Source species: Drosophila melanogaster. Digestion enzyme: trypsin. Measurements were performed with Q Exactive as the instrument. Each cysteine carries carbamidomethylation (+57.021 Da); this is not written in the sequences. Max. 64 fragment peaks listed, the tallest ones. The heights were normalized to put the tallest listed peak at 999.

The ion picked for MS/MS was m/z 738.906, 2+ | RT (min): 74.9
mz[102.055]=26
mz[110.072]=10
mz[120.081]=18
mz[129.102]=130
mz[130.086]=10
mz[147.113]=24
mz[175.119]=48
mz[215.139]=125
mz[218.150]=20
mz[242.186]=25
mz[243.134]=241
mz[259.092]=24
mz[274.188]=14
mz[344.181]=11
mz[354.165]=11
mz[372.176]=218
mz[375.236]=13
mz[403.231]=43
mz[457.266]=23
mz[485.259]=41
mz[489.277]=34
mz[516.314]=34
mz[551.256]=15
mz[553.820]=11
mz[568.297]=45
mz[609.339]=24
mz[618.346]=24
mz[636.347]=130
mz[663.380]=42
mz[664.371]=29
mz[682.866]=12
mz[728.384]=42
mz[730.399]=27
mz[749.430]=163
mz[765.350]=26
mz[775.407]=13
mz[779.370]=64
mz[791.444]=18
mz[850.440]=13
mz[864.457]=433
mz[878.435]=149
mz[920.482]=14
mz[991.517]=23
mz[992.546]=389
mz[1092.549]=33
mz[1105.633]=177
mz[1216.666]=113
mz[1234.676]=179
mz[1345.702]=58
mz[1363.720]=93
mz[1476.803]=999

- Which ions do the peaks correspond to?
    175.119 y1 +R
  274.188 y2 +V
  375.236 y3 +T
  489.277 y4 +N
  636.347 y5 +F
  749.430 y6 +L
  864.457 y7 +D
  992.546 y8 +K
  1105.633 y9 +L
  1234.676 y10 +E
  1363.720 y11 +E
  243.134 b2 +LE
  372.176 b3 +E
  485.259 b4 +L
  728.384 b6 +KD
  1216.666 y10-H2O
  1345.702 y11-H2O
  354.165 b3-H2O
  215.139 a2
  344.181 a3
  457.266 a4
  730.399 precursor-NH3^2
  1476.803 precursor
  242.186 int(LK)
  259.092 int(EE)
  102.055 immonium E
  120.081 immonium F

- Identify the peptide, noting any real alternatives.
  1. LEELKDLFNTVR - high
Likely interfering peptide: LGEHNIDVLEGNEQFINAAK [z=3] - y1 147.113, y2 218.150, y4 403.231, y5 516.314, b5 551.256, y6 663.380, b7 779.370, y7 791.444, b8 878.435, y8 920.482, b9 991.517